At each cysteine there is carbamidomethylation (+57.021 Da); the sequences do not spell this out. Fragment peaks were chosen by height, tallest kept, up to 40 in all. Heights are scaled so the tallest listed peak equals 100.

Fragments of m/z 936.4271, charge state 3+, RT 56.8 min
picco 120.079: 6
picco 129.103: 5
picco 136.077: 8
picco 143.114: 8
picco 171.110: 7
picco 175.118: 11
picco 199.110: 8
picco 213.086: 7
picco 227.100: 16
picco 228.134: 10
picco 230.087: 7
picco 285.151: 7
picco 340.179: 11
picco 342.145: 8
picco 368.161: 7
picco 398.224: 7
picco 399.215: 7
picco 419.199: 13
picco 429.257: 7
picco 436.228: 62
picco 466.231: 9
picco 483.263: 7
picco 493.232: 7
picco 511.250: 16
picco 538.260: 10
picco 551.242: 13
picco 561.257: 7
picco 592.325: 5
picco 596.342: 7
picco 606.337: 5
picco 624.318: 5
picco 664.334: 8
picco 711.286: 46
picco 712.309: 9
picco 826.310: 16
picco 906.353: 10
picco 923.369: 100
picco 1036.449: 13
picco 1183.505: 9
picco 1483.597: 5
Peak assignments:
ion	m/z
imm. F	120.08
imm. Y	136.08
b2	171.11
y1	175.12
internal PD	213.09
internal PE	227.10
b3	228.13
y3-NH3	419.20
y3	436.23
internal PELGN	511.25
y5	711.29
y6	826.31
y7-NH3	906.35
y7	923.37
y8	1036.45
y9	1183.51
y12-CH4SO	1483.60
Sequence: GLGVFYPELGNIGCM[+15.9949]FIPDCDNFR (prob. 90%)
Calculated monoisotopic mass: 2806.2553 Da | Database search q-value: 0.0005 | Protein's organism: Oryctolagus cuniculus | Precursor neutral mass: 2806.259 Da

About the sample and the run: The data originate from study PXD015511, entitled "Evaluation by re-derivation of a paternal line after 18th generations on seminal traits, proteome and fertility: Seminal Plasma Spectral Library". Sampled organism(s): Oryctolagus cuniculus. Recorded for this sample: strain: paternal line R; material: seminal plasma; extract: 1D SDS-PAGE gel slices, in-gel trypsin digest. Cleaved with trypsin. Instrument: TripleTOF 5600.